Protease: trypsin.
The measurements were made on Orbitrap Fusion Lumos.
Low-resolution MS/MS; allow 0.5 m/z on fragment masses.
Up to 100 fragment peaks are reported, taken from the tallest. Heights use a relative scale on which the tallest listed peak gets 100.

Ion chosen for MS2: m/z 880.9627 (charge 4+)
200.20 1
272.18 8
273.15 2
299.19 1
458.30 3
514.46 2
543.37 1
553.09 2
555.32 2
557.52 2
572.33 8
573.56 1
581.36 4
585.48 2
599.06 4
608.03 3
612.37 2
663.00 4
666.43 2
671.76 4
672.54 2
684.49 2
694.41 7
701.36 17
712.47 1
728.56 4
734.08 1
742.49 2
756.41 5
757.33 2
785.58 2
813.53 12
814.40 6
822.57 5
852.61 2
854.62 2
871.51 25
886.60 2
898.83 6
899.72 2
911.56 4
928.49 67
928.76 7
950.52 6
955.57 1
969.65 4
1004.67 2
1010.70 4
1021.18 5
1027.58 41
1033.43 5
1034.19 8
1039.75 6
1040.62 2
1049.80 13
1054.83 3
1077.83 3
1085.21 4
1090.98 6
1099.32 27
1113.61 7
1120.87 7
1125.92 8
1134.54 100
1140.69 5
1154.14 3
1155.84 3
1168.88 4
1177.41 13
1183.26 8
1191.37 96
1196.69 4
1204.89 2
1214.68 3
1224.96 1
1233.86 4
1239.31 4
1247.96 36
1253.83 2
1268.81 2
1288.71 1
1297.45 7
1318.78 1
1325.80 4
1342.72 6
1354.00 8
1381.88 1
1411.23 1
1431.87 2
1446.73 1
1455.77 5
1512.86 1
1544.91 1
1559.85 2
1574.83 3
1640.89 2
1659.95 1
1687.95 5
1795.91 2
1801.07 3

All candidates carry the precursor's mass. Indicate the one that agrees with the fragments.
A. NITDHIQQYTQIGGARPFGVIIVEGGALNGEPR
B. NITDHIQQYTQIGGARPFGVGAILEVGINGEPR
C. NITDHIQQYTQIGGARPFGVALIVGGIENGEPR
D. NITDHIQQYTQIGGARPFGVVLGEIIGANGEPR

NITDHIQQYTQIGGARPFGVALIVGGIENGEPR, option C. Matching the b and y ions to the spectrum gives 35 for A, 35 for B, 46 for C and 34 for D.

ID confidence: very strong, 99%
Annotated peaks:
272.18 → y2
458.30 → y4
572.33 → y5
701.36 → y6
871.51 → y8
928.49 → y9
1027.58 → y10
514.46 → y10 2+
1140.69 → y11
1154.14 → y23 2+
581.36 → b5
694.41 → b6
822.57 → b7
950.52 → b8
1113.61 → b9
557.52 → b9 2+
1214.68 → b10
608.03 → b10 2+
1342.72 → b11
1455.77 → b12
728.56 → b12 2+
1640.89 → b15
1021.18 → b18 2+
1049.80 → b19 2+
1099.32 → b20 2+
1134.54 → b21 2+
1191.37 → b22 2+
1247.96 → b23 2+
1297.45 → b24 2+
1354.00 → b26 2+
911.56 → y9-NH3